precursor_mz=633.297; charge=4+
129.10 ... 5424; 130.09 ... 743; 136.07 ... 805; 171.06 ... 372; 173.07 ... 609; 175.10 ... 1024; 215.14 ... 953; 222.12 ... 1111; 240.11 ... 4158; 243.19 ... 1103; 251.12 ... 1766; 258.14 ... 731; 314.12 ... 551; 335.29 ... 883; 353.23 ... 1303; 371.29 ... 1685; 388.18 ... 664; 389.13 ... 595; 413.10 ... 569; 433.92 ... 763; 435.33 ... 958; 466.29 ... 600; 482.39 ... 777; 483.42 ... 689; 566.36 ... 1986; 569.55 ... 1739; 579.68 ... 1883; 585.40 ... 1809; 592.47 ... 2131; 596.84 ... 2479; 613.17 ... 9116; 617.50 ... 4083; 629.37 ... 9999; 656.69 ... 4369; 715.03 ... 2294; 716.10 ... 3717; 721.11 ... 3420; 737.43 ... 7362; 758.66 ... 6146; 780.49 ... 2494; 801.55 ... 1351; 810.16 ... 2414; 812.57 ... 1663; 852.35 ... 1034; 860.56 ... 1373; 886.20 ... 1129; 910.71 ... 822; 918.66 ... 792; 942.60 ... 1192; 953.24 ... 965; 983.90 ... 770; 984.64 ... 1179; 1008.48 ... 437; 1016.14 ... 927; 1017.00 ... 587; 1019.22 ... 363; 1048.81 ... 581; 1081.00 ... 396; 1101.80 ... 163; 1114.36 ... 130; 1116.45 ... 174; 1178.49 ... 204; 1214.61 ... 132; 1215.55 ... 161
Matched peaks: 175.10: y(1) +R, 435.33: y(3) +LM[Oxidation], 566.36: y(4) +M, 812.57: y(13)(2+), 942.60: y(15)(2+) +EM, 1016.14: y(16)(2+) +M[Oxidation], 721.11: y(17)(3+) +E, 758.66: y(18)(3+) +L, 258.14: b(2) +EK, 371.29: b(3) +L, 251.12: b(4)(2+) +E, 1048.81: b(17)(2+), 737.43: b(18)(3+) +L, 240.11: b(2)-H2O, 353.23: b(3)-H2O, 482.39: b(4)-H2O, 860.56: b(14)-H2O(2+), 1008.48: a(8)
Shortlist:
  EKLEM[Oxidation]EMEAARHEHQVMLM[Oxidation]R (confidence 0.55)
  EKLEMEM[Oxidation]EAARHEHQVMLM[Oxidation]R (confidence 0.30)
  EKLEM[Oxidation]EMEAARHEHQVM[Oxidation]LMR (confidence 0.05)
The doubt is over which residue is modified.
Neutral mass: 2529.159 Da

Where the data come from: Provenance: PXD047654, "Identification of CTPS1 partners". The origin of the sample is Homo sapiens. Digestion: trypsin. Spectra from Orbitrap Fusion, fragmentation method HCD. The fragment scans are low resolution (about ±0.5 m/z).